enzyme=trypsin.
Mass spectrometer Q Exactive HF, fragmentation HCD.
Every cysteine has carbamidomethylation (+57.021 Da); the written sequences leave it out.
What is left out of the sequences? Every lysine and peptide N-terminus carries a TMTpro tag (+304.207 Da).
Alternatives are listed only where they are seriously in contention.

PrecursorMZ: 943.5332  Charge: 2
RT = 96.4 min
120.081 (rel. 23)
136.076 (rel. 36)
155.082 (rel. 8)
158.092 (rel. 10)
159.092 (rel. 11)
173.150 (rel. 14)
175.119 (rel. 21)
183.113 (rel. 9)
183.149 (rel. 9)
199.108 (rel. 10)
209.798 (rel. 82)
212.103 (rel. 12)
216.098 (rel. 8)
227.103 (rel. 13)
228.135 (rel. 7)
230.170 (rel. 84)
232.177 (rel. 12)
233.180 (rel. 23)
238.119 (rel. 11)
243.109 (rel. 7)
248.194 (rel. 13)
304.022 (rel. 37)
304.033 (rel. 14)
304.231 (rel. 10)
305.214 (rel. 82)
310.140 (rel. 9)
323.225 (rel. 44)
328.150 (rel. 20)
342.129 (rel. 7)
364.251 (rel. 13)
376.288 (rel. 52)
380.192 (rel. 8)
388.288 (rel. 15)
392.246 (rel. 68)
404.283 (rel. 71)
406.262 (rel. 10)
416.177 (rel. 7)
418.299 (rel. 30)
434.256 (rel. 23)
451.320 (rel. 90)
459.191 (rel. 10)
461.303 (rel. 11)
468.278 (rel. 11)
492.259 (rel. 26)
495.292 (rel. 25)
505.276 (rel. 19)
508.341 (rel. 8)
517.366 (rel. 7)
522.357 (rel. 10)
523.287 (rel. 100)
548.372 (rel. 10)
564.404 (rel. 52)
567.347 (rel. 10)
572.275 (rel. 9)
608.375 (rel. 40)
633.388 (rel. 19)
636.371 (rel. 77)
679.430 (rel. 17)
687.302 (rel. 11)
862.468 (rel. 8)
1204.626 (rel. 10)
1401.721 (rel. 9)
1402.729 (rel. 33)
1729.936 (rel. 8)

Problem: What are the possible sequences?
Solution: SMLPETMIDLK
ID confidence: high
Could also be: none

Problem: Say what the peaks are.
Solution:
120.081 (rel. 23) ?
136.076 (rel. 36) ?
155.082 (rel. 8) ?
158.092 (rel. 10) ?
159.092 (rel. 11) ?
173.150 (rel. 14) ?
175.119 (rel. 21) ?
183.113 (rel. 9) ?
183.149 (rel. 9) ?
199.108 (rel. 10) ?
209.798 (rel. 82) ?
212.103 (rel. 12) ?
216.098 (rel. 8) ?
227.103 (rel. 13) ?
228.135 (rel. 7) ?
230.170 (rel. 84) ?
232.177 (rel. 12) ?
233.180 (rel. 23) ?
238.119 (rel. 11) ?
243.109 (rel. 7) ?
248.194 (rel. 13) ?
304.022 (rel. 37) ?
304.033 (rel. 14) ?
304.231 (rel. 10) ?
305.214 (rel. 82) whole tag
310.140 (rel. 9) internal PET-18
323.225 (rel. 44) ?
328.150 (rel. 20) internal PET
342.129 (rel. 7) ?
364.251 (rel. 13) a1
376.288 (rel. 52) ?
380.192 (rel. 8) ?
388.288 (rel. 15) ?
392.246 (rel. 68) b1
404.283 (rel. 71) ?
406.262 (rel. 10) ?
416.177 (rel. 7) ?
418.299 (rel. 30) ?
434.256 (rel. 23) ?
451.320 (rel. 90) y1
459.191 (rel. 10) internal PETM
461.303 (rel. 11) ?
468.278 (rel. 11) ?
492.259 (rel. 26) ?
495.292 (rel. 25) a2
505.276 (rel. 19) b2-18
508.341 (rel. 8) ?
517.366 (rel. 7) ?
522.357 (rel. 10) ?
523.287 (rel. 100) b2
548.372 (rel. 10) ?
564.404 (rel. 52) y2
567.347 (rel. 10) ?
572.275 (rel. 9) internal PETMI
608.375 (rel. 40) a3
633.388 (rel. 19) ?
636.371 (rel. 77) b3
679.430 (rel. 17) y3
687.302 (rel. 11) internal PETMID
862.468 (rel. 8) b5
1204.626 (rel. 10) ?
1401.721 (rel. 9) ?
1402.729 (rel. 33) ?
1729.936 (rel. 8) ?

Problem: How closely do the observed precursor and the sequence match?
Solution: The error is -1.7 ppm relative to the theoretical m/z of 943.5348.

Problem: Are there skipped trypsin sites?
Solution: None present.

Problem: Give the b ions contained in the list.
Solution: b1, b2, b3 and b5.